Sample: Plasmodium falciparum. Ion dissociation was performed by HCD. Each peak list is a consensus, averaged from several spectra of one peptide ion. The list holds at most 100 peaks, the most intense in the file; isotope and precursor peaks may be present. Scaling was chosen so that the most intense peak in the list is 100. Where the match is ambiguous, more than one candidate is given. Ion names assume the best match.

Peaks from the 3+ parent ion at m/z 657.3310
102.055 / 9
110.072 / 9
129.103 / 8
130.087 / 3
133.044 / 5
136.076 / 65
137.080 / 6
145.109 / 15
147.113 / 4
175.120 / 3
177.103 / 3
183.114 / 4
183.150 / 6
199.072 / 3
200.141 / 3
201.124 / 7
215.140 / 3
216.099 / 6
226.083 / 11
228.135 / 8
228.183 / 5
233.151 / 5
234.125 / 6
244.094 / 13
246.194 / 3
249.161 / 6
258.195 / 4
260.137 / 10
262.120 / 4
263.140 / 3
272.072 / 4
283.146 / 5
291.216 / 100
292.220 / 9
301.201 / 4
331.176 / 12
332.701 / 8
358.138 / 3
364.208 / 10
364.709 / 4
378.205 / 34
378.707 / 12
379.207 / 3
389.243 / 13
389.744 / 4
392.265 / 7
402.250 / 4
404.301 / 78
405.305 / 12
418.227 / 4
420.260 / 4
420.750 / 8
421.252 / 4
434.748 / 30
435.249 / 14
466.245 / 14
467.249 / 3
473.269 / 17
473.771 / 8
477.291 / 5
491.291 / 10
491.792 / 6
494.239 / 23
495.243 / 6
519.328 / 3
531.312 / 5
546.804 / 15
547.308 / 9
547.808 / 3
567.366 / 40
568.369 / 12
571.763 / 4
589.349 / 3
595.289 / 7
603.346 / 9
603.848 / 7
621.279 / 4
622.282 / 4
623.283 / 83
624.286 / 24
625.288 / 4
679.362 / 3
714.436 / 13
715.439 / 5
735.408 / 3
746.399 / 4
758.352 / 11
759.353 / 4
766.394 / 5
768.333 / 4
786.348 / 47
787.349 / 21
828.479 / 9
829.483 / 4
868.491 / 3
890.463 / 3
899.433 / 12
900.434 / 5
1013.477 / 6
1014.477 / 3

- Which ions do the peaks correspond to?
  y1 at 291.216 | y2 at 404.301 | y3 at 567.366 | y4 at 714.436 | y5 at 828.479 | b1 at 260.137 | b2 at 331.176 | b3 at 494.239 | b4 at 623.283 | b5 at 786.348 | b6 at 899.433 | b7 at 1013.477 | b5-H2O at 768.333 | a3 at 466.245 | a4 at 595.289 | a5 at 758.352 | int LN-CO at 200.141 | int NE-CO at 216.099 | int NE-H2O at 226.083 | int LN at 228.135 | int NF-CO at 234.125 | int NE at 244.094 | int NF at 262.120 | int NEN at 358.138 | imm E at 102.055 | imm Y at 136.076 | tag ion at 145.109 | imm Y iso1 at 137.080 | y1 iso1 at 292.220 | y2 iso1 at 405.305 | a3 iso1 at 467.249 | b3 iso1 at 495.243 | y3 iso1 at 568.369 | b4 iso1 at 624.286 | b4 iso2 at 625.288 | y4 iso1 at 715.439 | a5 iso1 at 759.353 | b5 iso1 at 787.349 | y5 iso1 at 829.483 | b6 iso1 at 900.434 | b7 iso1 at 1014.477

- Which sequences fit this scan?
  [+144.1021]-DAYEYLNENFYLK[+144.1021]
Confidence: 0.99

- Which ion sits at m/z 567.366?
  m/z 567.366 is identified as y3, representing the last 3 residues (YLK), charge 1+.

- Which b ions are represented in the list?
  b1, b2, b3, b4, b5, b6 and b7.